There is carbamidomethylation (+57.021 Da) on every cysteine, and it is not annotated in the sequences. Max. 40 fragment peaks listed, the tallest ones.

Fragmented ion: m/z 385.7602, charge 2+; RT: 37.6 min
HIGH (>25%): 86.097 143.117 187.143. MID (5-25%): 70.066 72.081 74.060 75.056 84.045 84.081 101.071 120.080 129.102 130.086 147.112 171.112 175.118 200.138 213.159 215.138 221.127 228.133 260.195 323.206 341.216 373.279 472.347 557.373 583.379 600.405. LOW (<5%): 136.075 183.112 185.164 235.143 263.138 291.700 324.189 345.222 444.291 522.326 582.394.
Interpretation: GIQVLLK
Conf.: firm, 99%
Cleavages seen: 5 of 6
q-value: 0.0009
Order taken from the database: G1-I2
Annotated peaks:
immonium V: 72.081
immonium Q-NH3: 84.045
immonium K-NH3: 84.081
immonium L/I: 86.097
immonium Q: 101.071
y1-H2O+: 129.102
y1-NH3+: 130.086
a2+: 143.117
y1+: 147.112
b2+: 171.112
internal VL-CO: 185.164
internal QV-CO: 200.138
internal VL: 213.159
internal QV: 228.133
y2+: 260.195
internal IQV: 341.216
y3+: 373.279
y4+: 472.347
y5-NH3+: 583.379
y5+: 600.405

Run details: Biological source: Phaeodactylum tricornutum. Experimental condition: material: cells. Digestion of the proteins employed trypsin. The peptides were measured on Q Exactive Plus.